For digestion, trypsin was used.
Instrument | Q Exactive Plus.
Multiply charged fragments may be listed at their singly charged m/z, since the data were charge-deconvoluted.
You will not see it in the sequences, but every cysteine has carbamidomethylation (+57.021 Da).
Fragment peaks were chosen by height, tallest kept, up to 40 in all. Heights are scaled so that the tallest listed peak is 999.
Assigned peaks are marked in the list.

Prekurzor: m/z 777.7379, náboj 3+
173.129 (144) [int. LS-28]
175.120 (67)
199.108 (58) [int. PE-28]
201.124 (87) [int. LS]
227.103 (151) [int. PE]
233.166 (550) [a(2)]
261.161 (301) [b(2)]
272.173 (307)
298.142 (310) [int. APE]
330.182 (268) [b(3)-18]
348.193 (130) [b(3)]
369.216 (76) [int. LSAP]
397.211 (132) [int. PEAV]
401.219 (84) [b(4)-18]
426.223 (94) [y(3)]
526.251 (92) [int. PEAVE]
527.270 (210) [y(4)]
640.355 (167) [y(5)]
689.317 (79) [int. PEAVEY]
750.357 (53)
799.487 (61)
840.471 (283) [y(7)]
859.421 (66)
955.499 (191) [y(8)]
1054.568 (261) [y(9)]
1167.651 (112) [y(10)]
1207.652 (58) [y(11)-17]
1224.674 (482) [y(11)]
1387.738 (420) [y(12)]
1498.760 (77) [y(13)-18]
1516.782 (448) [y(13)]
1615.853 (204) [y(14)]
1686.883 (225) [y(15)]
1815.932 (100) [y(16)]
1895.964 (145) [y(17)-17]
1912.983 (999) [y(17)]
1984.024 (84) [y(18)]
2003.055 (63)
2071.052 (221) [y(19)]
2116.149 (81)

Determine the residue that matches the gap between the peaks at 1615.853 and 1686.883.
The gap equals 71.030 and corresponds to alanine (A), which has a residue mass of 71.037.

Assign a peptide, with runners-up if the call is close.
{"FLSAPEAVEYGLVDSILTHRN": 0.99}

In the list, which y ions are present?
y3, y4, y5, y7, y8, y9, y10, y11, y12, y13, y14, y15, y16, y17, y18 and y19.

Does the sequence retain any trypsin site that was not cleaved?
1 skipped, after R20.

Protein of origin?
ATP-dependent Clp protease proteolytic subunit (clpP, A0A157JCV8), residues 187 to 207.